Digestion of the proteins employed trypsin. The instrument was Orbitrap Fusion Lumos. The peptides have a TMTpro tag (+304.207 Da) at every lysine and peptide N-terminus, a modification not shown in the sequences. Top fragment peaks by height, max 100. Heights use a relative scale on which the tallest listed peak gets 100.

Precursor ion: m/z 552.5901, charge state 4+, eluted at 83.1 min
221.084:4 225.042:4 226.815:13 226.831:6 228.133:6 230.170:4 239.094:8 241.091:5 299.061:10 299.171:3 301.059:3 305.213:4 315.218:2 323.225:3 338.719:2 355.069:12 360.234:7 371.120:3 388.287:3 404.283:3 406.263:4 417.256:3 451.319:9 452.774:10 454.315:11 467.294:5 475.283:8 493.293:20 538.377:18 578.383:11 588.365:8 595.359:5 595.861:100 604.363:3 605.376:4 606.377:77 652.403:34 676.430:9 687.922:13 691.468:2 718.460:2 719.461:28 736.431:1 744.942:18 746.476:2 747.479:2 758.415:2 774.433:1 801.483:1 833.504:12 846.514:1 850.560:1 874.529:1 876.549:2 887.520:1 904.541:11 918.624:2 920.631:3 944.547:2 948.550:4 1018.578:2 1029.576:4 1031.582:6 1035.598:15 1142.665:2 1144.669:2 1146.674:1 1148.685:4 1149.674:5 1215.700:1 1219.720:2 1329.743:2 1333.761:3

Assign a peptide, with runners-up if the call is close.
TSLINAISGLTRPQK (99%)

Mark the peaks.
y1 at 451.319, y3 at 676.430, y3^2 at 338.719, y5^2 at 467.294, y8^2 at 595.861, y9^2 at 652.403, y10^2 at 687.922, y11^2 at 744.942, y12^2 at 801.483, b1 at 406.263, b2 at 493.293, b3 at 606.377, b4 at 719.461, b5 at 833.504, b6 at 904.541, y11-NH3^2 at 736.431, b2-H2O at 475.283, b3-H2O at 588.365, b6-NH3 at 887.520, a3 at 578.383, a4 at 691.468, a6 at 876.549, IN internal at 228.133, INA internal at 299.171, tag ion at 305.213